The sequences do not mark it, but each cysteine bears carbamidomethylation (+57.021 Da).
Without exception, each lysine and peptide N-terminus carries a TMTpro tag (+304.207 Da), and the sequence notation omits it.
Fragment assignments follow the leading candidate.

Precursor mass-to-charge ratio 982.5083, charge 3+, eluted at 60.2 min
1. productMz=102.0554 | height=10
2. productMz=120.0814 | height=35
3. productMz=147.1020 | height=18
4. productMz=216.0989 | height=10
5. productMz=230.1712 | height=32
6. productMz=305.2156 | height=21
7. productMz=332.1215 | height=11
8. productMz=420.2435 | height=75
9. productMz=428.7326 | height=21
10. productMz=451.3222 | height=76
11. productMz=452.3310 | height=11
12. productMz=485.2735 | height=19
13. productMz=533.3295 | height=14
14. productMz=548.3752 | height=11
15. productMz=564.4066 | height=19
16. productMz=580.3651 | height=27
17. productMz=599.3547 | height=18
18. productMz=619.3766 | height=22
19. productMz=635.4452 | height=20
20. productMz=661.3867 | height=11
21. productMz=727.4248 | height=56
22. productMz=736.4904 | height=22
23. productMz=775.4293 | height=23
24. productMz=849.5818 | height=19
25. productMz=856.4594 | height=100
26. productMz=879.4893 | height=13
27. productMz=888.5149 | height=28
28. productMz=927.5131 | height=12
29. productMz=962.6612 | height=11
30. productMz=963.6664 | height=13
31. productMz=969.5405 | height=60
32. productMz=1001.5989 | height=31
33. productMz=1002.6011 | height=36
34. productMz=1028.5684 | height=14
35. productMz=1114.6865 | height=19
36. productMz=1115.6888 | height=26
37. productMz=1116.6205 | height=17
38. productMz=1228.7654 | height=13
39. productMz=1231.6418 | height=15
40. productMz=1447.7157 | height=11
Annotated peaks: 102.0554 Imm-E; 120.0814 Imm-F; 216.0989 SQ internal; 305.2156 intact tag; 451.3222 y1; 580.3651 y2; 599.3547 b2; 727.4248 y3; 856.4594 b4; 927.5131 y5; 969.5405 b5; 1028.5684 y6; 1116.6205 b6; 1231.6418 b7; 1447.7157 b9
Candidate: FFQELFDSELASQATAEFEK
Est. probability: 99%
Mods: only the fixed ones
Molecular formula: C123[13C]14H203N25[15N]4O42
Calculated monoisotopic mass: 2944.4992 Da
Mass error: +1.3 ppm
Intensity explained: 47%
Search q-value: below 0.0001
From protein: Peroxisomal biogenesis factor 19 (Pex19, Q8VCI5)
Position in protein: 70-89
Neutral mass: 2944.503 Da
Order not shown by the fragments: F1-F2, Q3-E4, S8-E9, L10-A14, A16-E17

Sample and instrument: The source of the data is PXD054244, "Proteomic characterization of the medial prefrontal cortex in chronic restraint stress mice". The sample is from Mus musculus. Recorded for this sample: material: medial prefrontal cortex. The peptides result from digestion with trypsin. Data were collected on Orbitrap Fusion Lumos.